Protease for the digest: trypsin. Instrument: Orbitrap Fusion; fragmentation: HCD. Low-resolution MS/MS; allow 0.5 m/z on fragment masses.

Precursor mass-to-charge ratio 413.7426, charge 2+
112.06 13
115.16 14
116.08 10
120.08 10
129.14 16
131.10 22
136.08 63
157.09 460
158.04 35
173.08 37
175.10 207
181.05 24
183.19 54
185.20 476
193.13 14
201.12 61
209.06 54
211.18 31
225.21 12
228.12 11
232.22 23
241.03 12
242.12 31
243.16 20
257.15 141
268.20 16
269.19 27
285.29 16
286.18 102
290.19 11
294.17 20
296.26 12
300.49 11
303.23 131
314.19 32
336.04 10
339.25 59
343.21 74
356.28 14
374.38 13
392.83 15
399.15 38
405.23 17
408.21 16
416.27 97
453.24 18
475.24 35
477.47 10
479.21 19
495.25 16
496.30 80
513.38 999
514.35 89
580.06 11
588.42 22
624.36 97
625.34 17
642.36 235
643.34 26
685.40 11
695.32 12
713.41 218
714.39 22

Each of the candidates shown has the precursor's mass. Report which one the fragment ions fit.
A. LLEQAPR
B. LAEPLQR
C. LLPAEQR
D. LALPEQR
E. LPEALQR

Choose B, LAEPLQR. Matched fragment ions of the b and y series: 5 for A, 9 for B, 4 for C, 5 for D and 5 for E.

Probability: 99%
Peaks accounted for:
175.10	y1+
303.23	y2+
416.27	y3+
513.38	y4+
257.15	y4++
642.36	y5+
713.41	y6+
185.20	b2+
314.19	b3+
157.09	a2+ or y1-H2O+
286.18	a3+ or y2-NH3+
496.30	y4-NH3+ or a5+
624.36	y5-H2O+ or a6+
514.35	y4+ M+1
643.34	y5+ M+1
714.39	y6+ M+1